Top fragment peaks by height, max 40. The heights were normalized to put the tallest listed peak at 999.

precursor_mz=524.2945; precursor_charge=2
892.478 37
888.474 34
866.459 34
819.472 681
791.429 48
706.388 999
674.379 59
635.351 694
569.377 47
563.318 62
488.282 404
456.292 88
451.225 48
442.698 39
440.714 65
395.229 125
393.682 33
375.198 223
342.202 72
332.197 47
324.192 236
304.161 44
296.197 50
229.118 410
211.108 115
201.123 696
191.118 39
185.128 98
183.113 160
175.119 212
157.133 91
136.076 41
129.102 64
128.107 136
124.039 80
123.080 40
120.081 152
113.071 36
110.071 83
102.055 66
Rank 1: EVIAFLAER
Chance of being right: 99%
Mods: none | Calculated mass: 1046.5760 Da | Precursor error: -1.5 ppm | Intensity explained: 80% | Bonds covered: 7 of 8
Fragment annotation: 175.119 -> y1; 304.161 -> y2; 375.198 -> y3; 488.282 -> y4; 635.351 -> y5; 706.388 -> y6; 819.472 -> y7; 229.118 -> b2; 342.202 -> b3; 211.108 -> b2-18; 324.192 -> b3-18; 395.229 -> b4-18; 102.055 -> a1; 201.123 -> a2; 157.133 -> internal IA-28; 185.128 -> internal IA; 332.197 -> internal IAF; 120.081 -> imm(F)

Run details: The protease here was trypsin. Note that the data were acquired on Orbitrap Exploris 480 with HCD fragmentation.